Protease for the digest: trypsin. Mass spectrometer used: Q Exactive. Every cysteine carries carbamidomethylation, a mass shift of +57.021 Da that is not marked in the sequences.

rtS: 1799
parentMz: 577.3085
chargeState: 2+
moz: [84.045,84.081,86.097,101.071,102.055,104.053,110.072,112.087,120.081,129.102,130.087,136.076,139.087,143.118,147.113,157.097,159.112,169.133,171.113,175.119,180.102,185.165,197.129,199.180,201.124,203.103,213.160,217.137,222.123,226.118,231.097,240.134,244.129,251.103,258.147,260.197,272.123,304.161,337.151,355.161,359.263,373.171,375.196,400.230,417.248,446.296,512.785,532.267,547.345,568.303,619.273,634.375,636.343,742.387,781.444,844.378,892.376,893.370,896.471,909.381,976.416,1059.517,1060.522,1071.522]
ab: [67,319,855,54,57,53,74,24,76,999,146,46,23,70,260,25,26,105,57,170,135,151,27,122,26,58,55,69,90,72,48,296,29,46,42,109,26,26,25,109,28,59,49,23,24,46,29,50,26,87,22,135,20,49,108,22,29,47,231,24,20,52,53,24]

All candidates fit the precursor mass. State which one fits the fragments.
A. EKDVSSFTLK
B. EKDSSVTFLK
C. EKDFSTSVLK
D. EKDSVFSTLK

EKDFSTSVLK, candidate C. Per candidate, the matched b and y ions number 7 for A, 7 for B, 11 for C and 7 for D.

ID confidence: 0.99
Peak assignments: y1 147.113; y2 260.197; y3 359.263; y4 446.296; y5 547.345; y6 634.375; y7 781.444; y8 896.471; y9(2+) 512.785; b2 258.147; b3 373.171; y1-H2O 129.102; y1-NH3 130.087; b2-H2O 240.134; b3-H2O 355.161; a1 102.055; p-H2O(2+) 568.303; int VL-CO 185.165; int VL 213.160; int KD 244.129; imm(E-H2O) 84.045; imm(K-NH3) 84.081; imm(L/I) 86.097; imm(F) 120.081